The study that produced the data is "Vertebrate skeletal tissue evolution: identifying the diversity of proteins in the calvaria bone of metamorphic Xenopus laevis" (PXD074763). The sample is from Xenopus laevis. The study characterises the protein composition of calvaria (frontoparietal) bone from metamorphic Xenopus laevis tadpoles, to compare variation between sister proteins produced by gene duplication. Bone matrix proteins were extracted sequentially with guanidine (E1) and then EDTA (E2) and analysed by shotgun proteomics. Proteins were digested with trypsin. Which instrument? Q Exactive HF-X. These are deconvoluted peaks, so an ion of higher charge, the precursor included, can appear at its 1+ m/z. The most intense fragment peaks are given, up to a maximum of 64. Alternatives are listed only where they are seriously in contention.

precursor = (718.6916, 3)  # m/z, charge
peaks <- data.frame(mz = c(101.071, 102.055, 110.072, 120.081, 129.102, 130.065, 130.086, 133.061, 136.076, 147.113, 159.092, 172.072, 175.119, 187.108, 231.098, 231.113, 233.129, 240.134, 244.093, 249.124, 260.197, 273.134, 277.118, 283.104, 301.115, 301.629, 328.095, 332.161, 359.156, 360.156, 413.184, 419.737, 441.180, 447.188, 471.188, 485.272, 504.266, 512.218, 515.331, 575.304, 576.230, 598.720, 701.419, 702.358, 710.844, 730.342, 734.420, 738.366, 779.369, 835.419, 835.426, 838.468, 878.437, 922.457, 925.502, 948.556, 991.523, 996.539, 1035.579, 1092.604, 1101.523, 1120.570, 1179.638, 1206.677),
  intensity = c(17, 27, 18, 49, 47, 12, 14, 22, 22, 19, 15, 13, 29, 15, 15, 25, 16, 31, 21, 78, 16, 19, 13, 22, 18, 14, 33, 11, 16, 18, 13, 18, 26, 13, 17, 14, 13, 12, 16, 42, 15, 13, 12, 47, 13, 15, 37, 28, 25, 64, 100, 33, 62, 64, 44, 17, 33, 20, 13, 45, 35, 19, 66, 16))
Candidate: EFTEQLKDQLSPYADELK
P(correct): 0.90
Modifications: none | Chemical formula: C96H148N22O34 | Theoretical neutral mass: 2153.0528 Da | Matched intensity: 38% | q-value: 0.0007 | Order taken from the database: E1-F2, T3-L10, D15-E16
Ion assignments: 101.071 = imm(Q), 102.055 = a1+, 120.081 = imm(F), 129.102 = y1-H2O+, 130.086 = y1-NH3+, 136.076 = imm(Y), 147.113 = y1+, 249.124 = a2+, 260.197 = y2+, 277.118 = b2+, 332.161 = PYA internal, 359.156 = TEQ internal, 360.156 = b3-H2O+, 447.188 = PYAD internal, 485.272 = QLKD internal, 504.266 = y4+, 575.304 = y5+, 576.230 = PYADE internal, 730.342 = b6-H2O+, 738.366 = y6+, 835.419 = y7+, 922.457 = y8+, 1101.523 = b9-H2O+